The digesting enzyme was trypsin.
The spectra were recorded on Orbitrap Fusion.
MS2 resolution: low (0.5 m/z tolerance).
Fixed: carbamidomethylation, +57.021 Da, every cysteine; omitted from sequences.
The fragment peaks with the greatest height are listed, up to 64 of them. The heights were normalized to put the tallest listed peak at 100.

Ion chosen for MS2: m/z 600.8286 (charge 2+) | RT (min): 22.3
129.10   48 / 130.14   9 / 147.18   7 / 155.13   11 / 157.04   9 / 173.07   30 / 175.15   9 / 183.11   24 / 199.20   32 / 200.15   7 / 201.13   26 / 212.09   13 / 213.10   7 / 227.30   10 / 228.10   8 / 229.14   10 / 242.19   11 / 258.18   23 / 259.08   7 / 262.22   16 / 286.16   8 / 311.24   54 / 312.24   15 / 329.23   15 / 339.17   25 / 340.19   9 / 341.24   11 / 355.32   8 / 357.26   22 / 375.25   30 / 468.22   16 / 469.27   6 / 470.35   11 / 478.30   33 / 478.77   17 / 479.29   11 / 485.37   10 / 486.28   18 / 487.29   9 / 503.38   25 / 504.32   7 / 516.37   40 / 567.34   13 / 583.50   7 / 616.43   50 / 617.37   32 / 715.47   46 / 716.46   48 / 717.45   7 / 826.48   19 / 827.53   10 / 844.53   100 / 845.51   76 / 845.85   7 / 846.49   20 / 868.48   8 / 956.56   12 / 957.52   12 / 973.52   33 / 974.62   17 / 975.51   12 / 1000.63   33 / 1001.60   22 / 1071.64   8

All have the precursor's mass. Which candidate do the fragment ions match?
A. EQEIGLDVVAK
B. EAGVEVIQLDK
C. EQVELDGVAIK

The answer is B, EAGVEVIQLDK. Per candidate, the matched b and y ions number 3 for A, 14 for B and 8 for C.

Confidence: 99%
What each peak is: 129.10 (y1-H2O), 147.18 (y1), 173.07 (a2), 183.11 (b2-H2O), 201.13 (b2), 258.18 (b3), 262.22 (y2), 329.23 (a4), 339.17 (b4-H2O), 357.26 (b4), 375.25 (y3), 468.22 (b5-H2O), 485.37 (y4-H2O), 486.28 (b5), 503.38 (y4), 504.32 (y4 13C), 567.34 (b6-H2O), 616.43 (y5), 715.47 (y6), 826.48 (b8), 844.53 (y7), 1000.63 (y9), 1001.60 (y9 13C), 1071.64 (y10)